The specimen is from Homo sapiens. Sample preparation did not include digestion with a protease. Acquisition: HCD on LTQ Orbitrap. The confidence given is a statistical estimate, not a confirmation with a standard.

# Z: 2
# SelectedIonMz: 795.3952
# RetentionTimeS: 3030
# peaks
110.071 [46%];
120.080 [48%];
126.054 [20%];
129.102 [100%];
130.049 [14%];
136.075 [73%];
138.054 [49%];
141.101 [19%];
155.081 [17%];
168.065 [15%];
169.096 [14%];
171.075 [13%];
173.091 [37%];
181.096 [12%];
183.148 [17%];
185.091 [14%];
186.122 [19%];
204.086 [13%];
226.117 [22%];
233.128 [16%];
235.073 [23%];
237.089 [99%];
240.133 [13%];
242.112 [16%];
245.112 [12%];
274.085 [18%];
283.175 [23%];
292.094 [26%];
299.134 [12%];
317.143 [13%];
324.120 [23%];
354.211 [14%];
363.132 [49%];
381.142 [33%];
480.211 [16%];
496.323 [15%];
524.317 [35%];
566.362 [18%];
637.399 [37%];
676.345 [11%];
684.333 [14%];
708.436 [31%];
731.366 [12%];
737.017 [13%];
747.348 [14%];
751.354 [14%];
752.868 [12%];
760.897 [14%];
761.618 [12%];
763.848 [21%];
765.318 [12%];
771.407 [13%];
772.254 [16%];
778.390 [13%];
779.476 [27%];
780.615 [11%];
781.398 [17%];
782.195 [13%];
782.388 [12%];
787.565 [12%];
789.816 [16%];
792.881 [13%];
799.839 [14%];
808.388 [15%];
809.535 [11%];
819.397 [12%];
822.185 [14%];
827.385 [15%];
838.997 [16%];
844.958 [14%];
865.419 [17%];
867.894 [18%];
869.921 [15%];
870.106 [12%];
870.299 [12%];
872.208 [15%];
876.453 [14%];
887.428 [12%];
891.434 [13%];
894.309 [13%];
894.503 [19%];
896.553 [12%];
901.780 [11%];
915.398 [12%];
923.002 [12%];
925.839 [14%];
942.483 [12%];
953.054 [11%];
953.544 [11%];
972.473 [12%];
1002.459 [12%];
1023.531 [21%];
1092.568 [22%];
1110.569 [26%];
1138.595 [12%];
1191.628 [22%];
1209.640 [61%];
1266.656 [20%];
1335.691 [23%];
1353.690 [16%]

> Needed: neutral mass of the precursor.
1588.776 Da; that is (m/z − 1.00728) times 2.

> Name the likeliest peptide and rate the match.
APGKGILAADESVGSM(ox)A (99%)

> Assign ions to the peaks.
237.089 is y2 | 1209.640 is b13 | 363.132 is y4-H2O | 637.399 is b7 | 173.091 is y2-CH4SO | 524.317 is b6 | 381.142 is y4 | 708.436 is b8 | 779.476 is b9 | 1110.569 is b12 | 292.094 is internal-GSM(ox) | 1335.691 is b15-H2O | 324.120 is y3 | 283.175 is internal-PGK | 226.117 is b3 | 1191.628 is b13-H2O | 1092.568 is b12-H2O | 1266.656 is b14 | 141.101 is a2 | 894.503 is b10 | 274.085 is internal-GSM(ox)-H2O | 566.362 is internal-PGKGIL | 480.211 is y5 | 1353.690 is b15 | 496.323 is a6 | 751.354 is y16-NH3++ | 354.211 is b4 | 169.096 is b2 | 317.143 is y4-CH4SO

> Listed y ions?
y2, y3, y4 and y5.

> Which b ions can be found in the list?
b2, b3, b4, b6, b7, b8, b9, b10, b12, b13, b14 and b15.

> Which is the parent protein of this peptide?
Fructose-bisphosphate aldolase C (ALDOC, P09972), residues 25 to 41.